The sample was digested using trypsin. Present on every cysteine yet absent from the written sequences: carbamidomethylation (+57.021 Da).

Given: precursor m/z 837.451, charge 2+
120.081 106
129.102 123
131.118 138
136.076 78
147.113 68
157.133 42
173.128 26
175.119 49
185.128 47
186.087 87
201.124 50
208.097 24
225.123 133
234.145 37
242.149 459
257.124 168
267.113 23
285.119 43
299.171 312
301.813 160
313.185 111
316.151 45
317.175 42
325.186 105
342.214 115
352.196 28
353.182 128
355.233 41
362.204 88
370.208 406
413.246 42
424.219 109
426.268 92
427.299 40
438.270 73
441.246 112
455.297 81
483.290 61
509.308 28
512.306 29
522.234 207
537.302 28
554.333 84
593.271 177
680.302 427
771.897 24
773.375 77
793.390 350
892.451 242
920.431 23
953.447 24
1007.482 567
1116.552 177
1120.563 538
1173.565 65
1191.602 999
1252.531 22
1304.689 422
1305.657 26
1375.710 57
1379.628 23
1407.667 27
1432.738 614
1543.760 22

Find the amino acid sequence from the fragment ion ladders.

The precursor ion at m/z 837.451 carries charge 2+, so its neutral mass is 1672.887 Da.

y series, C-terminal residue first, counted from water plus a proton (19.018):
y1 147.113: +128.095 = K
y2 234.145: +87.032 = S
y(n) 362.204: +128.059 = a gap that fits Q, or A + G (order open)
y(n) 522.234: +160.030 = C(+57.02)
y(n) 593.271: +71.037 = A
y(n) 680.302: +87.031 = S
y(n) 793.390: +113.088 = L/I
y(n) 892.451: +99.061 = V
y(n) 1007.482: +115.031 = D
y(n) 1120.563: +113.081 = L/I
y(n) 1191.602: +71.039 = A
y(n) 1304.689: +113.087 = L/I
y(n) 1375.710: +71.021 = A
y(n) 1432.738: +57.028 = G
Intact peptide (MH+) less the final y ion: 241.16 = a gap that fits L/I + Q (order open)

From the N-terminus, the b series, with one proton (1.007) as its origin:
b2 242.149: +241.142 = a gap that fits L/I + Q (order open)
b3 299.171: +57.022 = G
b4 370.208: +71.037 = A
b5 483.290: +113.082 = L/I
b6 554.333: +71.043 = A

Putting the steps together: {241.142}GALALDVLSAC{128.059}SK. This is not a full sequence. L is written for L/I.

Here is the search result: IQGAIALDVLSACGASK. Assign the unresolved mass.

241.142: IQ, 241.143 by calculation
128.059: GA, 128.059 by calculation
The peptide's calculated mass is 1672.882 Da.

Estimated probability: 99%
Fragment matches: 1191.602 is y12+, 1432.738 is y15+, 1007.482 is y10+, 1120.563 is y11+, 242.149 is b2+, 680.302 is y7+, 1304.689 is y13+, 370.208 is b4+, 793.390 is y8+, 299.171 is b3+, 892.451 is y9+, 522.234 is y5+, 593.271 is y6+, 257.124 is internal-QGA, 225.123 is b2-NH3+, 353.182 is b4-NH3+, 129.102 is y1-H2O+, 342.214 is a4+, 313.185 is internal-GAIA, 362.204 is y4+, 186.087 is internal-QG, 554.333 is b6+, 455.297 is a5+, 147.113 is y1+, 483.290 is b5+, 1375.710 is y14+, 201.124 is internal-LS, 185.128 is internal-AI, 157.133 is internal-AI-CO, 234.145 is y2+, 352.196 is b4-H2O+, 537.302 is b6-NH3+, 173.128 is internal-LS-CO, 771.897 is y16-H2O++, 1543.760 is y16-NH3+